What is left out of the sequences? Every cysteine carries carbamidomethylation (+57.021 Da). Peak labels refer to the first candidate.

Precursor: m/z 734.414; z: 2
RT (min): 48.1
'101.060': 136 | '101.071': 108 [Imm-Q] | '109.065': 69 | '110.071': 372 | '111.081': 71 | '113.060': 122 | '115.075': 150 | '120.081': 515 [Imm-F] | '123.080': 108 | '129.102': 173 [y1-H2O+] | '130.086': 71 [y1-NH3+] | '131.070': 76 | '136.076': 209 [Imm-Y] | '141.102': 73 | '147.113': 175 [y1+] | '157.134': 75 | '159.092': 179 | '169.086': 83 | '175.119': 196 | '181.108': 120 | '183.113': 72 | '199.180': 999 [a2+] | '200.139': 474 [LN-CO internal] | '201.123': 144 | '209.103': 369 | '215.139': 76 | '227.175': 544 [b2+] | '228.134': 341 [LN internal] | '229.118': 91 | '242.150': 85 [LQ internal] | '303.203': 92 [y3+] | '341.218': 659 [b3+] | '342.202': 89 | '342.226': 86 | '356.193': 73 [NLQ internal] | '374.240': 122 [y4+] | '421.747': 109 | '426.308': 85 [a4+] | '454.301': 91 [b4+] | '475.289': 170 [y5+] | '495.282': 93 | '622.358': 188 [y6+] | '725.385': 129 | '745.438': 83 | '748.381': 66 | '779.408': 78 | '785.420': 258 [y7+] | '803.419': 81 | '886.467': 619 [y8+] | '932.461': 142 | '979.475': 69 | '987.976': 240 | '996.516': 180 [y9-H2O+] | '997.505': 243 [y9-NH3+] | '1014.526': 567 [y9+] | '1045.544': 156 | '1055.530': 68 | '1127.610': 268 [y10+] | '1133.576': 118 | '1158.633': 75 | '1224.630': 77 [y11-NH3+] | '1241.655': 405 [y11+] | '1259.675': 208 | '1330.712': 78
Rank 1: LLNLQTYFTAGVK
Match probability: 0.99
Chemical formula: C69H110N16O19
Calculated monoisotopic mass: 1466.8133 Da
Backbone bonds with an ion: 10 of 12
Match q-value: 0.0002
Observed mass: 1466.813 Da
Stretches of unproven order: G11-V12

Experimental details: Digestion of the proteins employed trypsin. Acquisition: HCD on Orbitrap Exploris 480.